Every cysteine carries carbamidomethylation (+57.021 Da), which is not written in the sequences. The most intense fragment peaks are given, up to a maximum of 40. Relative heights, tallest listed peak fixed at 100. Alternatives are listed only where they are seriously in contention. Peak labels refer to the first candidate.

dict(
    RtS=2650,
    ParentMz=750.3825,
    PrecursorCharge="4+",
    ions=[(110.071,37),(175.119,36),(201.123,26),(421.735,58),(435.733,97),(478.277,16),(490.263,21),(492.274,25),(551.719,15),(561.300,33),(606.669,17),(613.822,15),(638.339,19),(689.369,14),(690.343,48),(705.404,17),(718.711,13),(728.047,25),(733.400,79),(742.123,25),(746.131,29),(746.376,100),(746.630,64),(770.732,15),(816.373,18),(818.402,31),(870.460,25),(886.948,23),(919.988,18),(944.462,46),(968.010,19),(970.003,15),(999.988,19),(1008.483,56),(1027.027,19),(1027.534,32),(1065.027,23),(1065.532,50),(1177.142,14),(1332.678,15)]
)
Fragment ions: y1 +R 175.119 | y4 +SVE 490.263 | y5 +A 561.300 | y6 +E 690.343 | y7 +Q 818.402 | y15 2+ 886.948 | y16 2+ +D 944.462 | y17 2+ +Q 1008.483 | y18 2+ +L 1065.027 | b6 733.400 | b7 +H 870.460 | b7 2+ 435.733 | b8 2+ +L 492.274 | b10 2+ +QD 613.822 | b16 2+ 970.003 | b17 2+ +N 1027.027 | y17-NH3 2+ 999.988 | a6 705.404 | parent-NH3 4+ 746.131 | imm(H) 110.071 | parent-NH3 4+ iso1 746.376 | parent-NH3 4+ iso2 746.630 | b17 2+ iso1 1027.534 | y18 2+ iso1 1065.532
Hits:
#1 YRQLTAHLQDVNRELTNQQEASVER - 0.99
Mass error: -0.3 ppm
Protein's organism: Homo sapiens
Order not shown by the fragments: Y1-A6, V11-T16, S22-E24

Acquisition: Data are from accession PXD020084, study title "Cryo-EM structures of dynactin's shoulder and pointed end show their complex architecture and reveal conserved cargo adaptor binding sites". The sample was sourced from Homo sapiens. Purified dynactin crosslinked with BS3, acetone precipitated, reduced, alkylated, Lys-C/trypsin digested; crosslinks enriched by SCX or peptide SEC fractionation; nanoLC on 50 cm EASY-Spray column, Orbitrap Fusion Lumos data-dependent acquisition. Recorded for this sample: run type: fraction series; material: purified dynactin complex from brain; treatment: BS3 crosslinking; dose: 1.5 mM BS3; time: 2 hours crosslinking at 4 °C; extract: strong cation exchange crosslink enrichment; fraction: SCX fractions 22-23. Cleavage enzyme: trypsin. The instrument used was Orbitrap Fusion Lumos.